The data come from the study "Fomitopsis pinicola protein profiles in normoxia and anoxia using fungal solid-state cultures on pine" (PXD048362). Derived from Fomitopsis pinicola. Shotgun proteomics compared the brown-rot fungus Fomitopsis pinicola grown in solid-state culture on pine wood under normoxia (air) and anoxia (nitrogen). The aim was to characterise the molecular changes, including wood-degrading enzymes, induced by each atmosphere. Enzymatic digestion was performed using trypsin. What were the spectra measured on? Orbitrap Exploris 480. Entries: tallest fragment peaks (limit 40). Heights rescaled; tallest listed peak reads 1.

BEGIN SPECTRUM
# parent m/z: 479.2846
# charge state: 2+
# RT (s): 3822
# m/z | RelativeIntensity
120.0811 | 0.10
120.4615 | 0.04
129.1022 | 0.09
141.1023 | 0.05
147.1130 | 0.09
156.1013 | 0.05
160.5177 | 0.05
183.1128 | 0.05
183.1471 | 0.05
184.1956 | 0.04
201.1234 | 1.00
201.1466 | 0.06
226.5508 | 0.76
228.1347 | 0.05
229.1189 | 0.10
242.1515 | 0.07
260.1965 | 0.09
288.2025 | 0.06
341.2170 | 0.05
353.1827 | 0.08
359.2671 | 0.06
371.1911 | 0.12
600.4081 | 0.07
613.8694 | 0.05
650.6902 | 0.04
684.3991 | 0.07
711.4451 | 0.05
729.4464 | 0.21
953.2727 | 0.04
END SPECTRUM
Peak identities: 129.1022 y1-H2O; 147.1130 y1; 201.1234 a2; 228.1347 QV internal; 229.1189 b2; 242.1515 LQ internal; 260.1965 y2; 341.2170 LQV internal; 353.1827 ELQ-H2O internal; 359.2671 y3; 371.1911 ELQ internal; 600.4081 y5; 711.4451 y6-H2O; 729.4464 y6
Best hit: DIELQVLK, 0.75; DIEIQVLK, 0.25
Precursor neutral mass: 956.555 Da